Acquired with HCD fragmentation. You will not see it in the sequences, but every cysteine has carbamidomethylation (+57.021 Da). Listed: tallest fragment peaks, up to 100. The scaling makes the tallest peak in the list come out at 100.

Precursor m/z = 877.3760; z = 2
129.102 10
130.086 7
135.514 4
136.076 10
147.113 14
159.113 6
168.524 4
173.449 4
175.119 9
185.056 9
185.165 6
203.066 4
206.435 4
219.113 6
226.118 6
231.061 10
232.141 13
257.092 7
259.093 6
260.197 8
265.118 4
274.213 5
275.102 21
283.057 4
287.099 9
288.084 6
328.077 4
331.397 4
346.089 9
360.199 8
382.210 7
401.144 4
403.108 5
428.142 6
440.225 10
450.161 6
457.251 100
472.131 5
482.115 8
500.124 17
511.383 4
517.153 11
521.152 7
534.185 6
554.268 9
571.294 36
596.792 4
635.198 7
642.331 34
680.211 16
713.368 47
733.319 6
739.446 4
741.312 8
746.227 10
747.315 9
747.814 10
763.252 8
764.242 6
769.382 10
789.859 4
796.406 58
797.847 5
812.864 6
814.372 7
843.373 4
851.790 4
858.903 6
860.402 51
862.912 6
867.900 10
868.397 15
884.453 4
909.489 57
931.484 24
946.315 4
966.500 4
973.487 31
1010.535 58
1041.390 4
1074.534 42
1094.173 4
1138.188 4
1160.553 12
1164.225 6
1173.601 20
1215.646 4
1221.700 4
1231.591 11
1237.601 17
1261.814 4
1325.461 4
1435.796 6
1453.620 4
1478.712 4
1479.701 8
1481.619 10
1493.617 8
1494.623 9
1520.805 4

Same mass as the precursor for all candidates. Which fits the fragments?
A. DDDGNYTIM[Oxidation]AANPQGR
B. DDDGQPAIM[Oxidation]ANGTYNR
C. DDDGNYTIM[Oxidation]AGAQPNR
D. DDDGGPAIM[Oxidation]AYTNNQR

Best fit: A
b and y ion matches: 17 for A, 4 for B, 13 for C and 5 for D.

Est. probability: 99%
Interpreted peaks:
136.076  immonium Y
175.119  y1
203.066  a2
226.118  int. PQ
231.061  b2
232.141  y2
265.118  int. YT
287.099  int. DGN
288.084  int. DDG
328.077  b3-18
346.089  b3
360.199  y3
403.108  b4
440.225  y4-17
450.161  int. DGNY
457.251  y4
500.124  b5-17
517.153  b5
554.268  y5-17
571.294  y5
642.331  y6
680.211  b6
713.368  y7
763.252  b7-18
764.242  b7-17
796.406  y8-64
843.373  y8-17
860.402  y8
909.489  y9-64
973.487  y9
1010.535  y10-64
1041.390  b9
1074.534  y10
1173.601  y11-64
1237.601  y11